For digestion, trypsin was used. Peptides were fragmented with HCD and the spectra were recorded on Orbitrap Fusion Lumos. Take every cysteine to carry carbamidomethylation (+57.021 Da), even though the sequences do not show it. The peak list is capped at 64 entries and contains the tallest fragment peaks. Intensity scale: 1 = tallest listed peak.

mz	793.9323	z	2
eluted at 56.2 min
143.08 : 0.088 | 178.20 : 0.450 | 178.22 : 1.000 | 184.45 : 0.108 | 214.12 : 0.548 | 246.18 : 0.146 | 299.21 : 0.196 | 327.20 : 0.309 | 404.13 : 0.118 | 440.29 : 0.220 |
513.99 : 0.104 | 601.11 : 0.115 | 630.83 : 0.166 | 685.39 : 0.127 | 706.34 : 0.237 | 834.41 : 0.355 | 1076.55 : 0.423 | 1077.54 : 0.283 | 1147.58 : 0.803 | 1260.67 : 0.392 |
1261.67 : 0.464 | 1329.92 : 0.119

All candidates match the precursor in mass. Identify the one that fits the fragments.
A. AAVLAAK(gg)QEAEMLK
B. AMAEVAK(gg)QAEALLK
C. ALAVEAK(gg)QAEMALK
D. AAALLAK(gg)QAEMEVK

Pick D, AAALLAK(gg)QAEMEVK. Matched b and y ions per candidate: 1 for A, 0 for B, 0 for C and 11 for D.

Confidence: confident
Peaks accounted for: y2 = 246.18, y6 = 706.34, y7 = 834.41, y8 = 1076.55, y9 = 1147.58, y10 = 1260.67, y10^2 = 630.83, b2 = 143.08, b3 = 214.12, b4 = 327.20, b5 = 440.29, a4 = 299.21, y10+i = 1261.67